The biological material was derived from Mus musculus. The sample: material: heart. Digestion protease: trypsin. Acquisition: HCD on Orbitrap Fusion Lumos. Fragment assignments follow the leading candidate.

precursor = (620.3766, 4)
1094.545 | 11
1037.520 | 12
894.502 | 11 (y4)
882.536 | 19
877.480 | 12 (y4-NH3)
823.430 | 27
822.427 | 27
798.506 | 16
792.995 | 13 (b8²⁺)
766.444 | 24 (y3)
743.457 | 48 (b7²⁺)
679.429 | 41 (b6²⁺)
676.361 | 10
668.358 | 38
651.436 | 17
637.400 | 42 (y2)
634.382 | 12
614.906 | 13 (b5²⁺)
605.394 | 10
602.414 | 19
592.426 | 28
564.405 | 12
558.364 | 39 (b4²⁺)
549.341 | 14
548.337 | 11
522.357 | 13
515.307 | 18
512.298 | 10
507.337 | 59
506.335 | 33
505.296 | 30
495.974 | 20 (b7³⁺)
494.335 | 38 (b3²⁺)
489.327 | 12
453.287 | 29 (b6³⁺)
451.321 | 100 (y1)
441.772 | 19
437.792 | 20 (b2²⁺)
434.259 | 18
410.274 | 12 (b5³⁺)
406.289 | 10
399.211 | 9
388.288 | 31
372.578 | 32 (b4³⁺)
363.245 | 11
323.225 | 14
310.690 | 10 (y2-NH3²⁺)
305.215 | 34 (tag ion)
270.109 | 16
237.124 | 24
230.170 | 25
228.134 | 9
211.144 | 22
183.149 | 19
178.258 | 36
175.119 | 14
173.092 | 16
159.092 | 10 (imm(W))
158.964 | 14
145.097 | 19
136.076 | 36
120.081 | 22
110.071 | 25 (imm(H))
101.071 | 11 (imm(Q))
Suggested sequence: [+304.2071]-HK[+304.2071]IQLEQVQEWK[+304.2071] [probable]
Formula: C95[13C]21H187N23[15N]6O29
Calculated mass: 2477.4576 Da
Precursor error: +7.9 ppm
Matched intensity: 41%
Protein match: Dynactin subunit 1 (Dctn1, O08788)
Taxon: Mus musculus